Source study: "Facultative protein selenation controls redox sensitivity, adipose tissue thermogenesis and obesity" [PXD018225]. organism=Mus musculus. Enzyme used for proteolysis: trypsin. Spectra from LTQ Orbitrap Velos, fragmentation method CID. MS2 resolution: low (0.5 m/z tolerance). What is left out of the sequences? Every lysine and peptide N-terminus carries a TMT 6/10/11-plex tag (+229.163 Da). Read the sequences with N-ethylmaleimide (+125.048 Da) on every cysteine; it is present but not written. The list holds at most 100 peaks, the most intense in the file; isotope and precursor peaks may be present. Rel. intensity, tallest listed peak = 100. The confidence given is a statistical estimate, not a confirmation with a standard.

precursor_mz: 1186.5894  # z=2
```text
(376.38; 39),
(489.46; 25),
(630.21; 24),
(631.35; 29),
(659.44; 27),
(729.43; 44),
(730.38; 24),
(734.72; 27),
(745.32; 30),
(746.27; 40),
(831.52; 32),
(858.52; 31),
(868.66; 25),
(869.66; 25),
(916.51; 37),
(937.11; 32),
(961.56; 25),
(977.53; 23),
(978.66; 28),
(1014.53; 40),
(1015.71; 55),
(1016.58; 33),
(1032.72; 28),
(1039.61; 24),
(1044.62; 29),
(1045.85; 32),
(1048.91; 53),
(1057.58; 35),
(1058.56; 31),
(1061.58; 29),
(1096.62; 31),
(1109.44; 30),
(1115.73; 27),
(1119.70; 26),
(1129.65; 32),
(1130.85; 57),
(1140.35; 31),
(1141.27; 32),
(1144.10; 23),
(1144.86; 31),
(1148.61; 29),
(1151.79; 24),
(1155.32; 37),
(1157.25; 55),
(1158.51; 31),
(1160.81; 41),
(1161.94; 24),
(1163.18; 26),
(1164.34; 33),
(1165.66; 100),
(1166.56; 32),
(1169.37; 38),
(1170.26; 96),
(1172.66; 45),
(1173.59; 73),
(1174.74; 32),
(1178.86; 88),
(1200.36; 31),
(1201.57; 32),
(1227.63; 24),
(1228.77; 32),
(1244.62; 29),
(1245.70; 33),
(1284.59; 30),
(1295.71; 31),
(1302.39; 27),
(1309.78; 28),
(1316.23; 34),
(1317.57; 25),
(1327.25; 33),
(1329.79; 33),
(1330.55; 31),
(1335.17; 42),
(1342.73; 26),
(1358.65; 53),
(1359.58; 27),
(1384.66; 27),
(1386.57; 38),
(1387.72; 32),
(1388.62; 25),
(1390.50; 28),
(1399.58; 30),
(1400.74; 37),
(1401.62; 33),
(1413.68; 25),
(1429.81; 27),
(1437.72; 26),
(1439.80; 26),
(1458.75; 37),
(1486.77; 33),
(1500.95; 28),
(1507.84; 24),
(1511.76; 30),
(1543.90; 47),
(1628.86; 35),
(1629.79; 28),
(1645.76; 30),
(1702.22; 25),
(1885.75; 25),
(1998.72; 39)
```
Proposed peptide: DCGDEVAQWFTNYLK [highly likely, 90%]
Backbone bonds with an ion: 8 of 14 | Residues the ladder does not order: D1-G3, E5-V6, F10-Y13
Peaks accounted for: 1358.65 = b9, 1172.66 = b8, 1014.53 = y6 or y14++, 376.38 = y1, 745.32 = b4, 1399.58 = y9, 1044.62 = b7, 1359.58 = b9 M+1, 489.46 = y2, 630.21 = b3